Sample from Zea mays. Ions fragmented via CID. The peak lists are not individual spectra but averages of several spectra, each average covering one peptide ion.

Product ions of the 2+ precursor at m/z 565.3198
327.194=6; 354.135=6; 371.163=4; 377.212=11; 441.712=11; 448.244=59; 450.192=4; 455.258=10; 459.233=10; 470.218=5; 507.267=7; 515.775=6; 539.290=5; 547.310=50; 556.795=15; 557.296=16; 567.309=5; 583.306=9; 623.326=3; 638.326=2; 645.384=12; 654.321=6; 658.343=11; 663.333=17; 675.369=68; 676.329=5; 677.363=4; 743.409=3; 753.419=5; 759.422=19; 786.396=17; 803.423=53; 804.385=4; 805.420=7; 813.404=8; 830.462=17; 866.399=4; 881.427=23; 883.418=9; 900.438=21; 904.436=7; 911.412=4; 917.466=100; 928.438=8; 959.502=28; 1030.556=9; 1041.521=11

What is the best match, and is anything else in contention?
VLNQQVATTR
Chance of being right: 99%
Other candidates: none

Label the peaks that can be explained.
b3 (327.194), int. NQQ (371.163), y3 (377.212), y4 (448.244), b4 (455.258), y8++ (459.233), y9-NH3++ (507.267), y9++ (515.775), y5 (547.310), precursor-NH3++ (556.795), precursor-NH3++ M+1 (557.296), b5 (583.306), y6-NH3 (658.343), y6 (675.369), b7 (753.419), y7-NH3 (786.396), y7 (803.423), y8-NH3 (900.438), y8 (917.466), y9 (1030.556)

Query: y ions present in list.
y3, y4, y5, y6, y7, y8 and y9.

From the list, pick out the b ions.
b3, b4, b5 and b7.

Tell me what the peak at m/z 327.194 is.
The annotation at m/z 327.194 is b3, which stands for the first 3 residues (VLN), charge 1+.

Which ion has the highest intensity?
The ion at m/z 917.466 is y8, corresponding to the last 8 residues (NQQVATTR), charge 1+.